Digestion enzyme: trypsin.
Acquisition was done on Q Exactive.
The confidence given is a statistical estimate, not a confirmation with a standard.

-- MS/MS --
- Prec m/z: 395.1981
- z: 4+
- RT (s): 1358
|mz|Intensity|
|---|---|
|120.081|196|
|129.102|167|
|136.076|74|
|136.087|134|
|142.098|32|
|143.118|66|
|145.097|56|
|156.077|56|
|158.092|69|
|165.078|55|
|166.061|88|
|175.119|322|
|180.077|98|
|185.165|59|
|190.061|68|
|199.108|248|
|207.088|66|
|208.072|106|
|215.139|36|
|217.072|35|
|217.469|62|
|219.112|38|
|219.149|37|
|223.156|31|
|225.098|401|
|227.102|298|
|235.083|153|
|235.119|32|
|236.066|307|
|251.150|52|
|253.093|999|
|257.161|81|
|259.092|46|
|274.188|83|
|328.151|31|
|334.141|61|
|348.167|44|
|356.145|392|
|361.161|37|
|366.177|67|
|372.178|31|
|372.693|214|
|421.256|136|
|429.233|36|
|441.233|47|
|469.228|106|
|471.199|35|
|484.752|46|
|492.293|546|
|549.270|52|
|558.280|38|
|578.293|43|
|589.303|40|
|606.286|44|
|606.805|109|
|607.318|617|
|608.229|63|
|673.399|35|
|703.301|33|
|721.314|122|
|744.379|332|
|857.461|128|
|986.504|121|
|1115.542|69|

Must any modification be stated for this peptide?
The answer is no.

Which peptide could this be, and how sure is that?
LDHPEELHDAFVR
How sure: 99%
Other contenders: none

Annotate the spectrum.
120.081: Imm-F
158.092: y1-NH3
175.119: y1
199.108: int(PE-CO)
219.112: int(AF)
223.156: int(LH-CO)
225.098: int(DH-CO)
227.102: int(PE)
235.119: int(HP)
251.150: int(LH)
253.093: int(DH)
257.161: y2-NH3
259.092: int(EE)
274.188: y2
334.141: int(DAF)
348.167: b3-H2O
356.145: int(PEE)
361.161: b6 2+
366.177: b3
372.178: int(EEL)
372.693: y6 2+
421.256: y3
429.233: y7 2+
469.228: int(PEEL)
471.199: int(HDAF)
484.752: y8-H2O 2+
492.293: y4
549.270: y9-H2O 2+
558.280: y9 2+
589.303: y5-H2O
606.286: int(PEELH)
606.805: y10 2+
607.318: y5
703.301: b6-H2O
721.314: b6
744.379: y6
857.461: y7
986.504: y8
1115.542: y9

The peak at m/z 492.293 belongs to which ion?
Peak m/z 492.293 -> y4: the last 4 residues (AFVR), charge 1+.